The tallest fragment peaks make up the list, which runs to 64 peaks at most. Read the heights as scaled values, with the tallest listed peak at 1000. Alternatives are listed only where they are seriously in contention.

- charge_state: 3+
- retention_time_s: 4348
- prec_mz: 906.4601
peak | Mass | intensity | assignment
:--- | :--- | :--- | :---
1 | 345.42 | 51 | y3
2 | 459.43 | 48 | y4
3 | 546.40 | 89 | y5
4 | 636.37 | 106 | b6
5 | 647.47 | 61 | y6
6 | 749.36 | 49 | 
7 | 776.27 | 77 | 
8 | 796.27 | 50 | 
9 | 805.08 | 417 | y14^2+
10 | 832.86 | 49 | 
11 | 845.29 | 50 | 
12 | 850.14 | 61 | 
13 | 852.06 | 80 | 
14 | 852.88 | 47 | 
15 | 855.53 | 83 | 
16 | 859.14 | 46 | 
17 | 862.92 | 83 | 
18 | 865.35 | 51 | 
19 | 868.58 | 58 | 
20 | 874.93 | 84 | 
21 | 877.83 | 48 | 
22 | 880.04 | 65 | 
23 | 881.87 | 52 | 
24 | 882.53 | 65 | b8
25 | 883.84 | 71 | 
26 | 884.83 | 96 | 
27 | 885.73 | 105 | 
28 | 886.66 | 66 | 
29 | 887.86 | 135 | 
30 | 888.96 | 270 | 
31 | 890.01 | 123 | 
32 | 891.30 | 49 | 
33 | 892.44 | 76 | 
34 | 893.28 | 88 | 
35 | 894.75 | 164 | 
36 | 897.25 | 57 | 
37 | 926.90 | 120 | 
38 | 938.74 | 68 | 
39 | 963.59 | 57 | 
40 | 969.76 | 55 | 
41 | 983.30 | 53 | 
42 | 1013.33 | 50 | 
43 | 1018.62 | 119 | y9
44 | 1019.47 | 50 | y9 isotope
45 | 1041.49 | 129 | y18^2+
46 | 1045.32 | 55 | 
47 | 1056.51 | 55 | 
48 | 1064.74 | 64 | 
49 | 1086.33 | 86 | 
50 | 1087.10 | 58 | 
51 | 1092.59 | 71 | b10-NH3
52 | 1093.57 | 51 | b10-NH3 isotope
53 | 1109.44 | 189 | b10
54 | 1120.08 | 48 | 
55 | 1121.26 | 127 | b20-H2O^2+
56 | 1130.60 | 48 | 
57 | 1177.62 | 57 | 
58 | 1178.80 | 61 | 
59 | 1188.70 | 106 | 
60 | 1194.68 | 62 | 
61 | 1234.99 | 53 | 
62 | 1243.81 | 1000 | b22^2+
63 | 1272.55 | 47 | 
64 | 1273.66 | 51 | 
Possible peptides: {"NNNPPVFVNLPYTTQIEETSNIGR": "good, 90%"}
Calculated mass: 2716.3457 Da
Mass error: +4.7 ppm
Share of listed intensity explained: 42%
Bond coverage: 9 of 23

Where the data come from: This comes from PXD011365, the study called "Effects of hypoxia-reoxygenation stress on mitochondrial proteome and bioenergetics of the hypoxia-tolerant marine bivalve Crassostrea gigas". Biological source: Magallana gigas. Conditions of this sample: material: gill mitochondria. The protease used was trypsin. The spectra were recorded with CID fragmentation. Fragment m/z values are accurate only to about 0.5.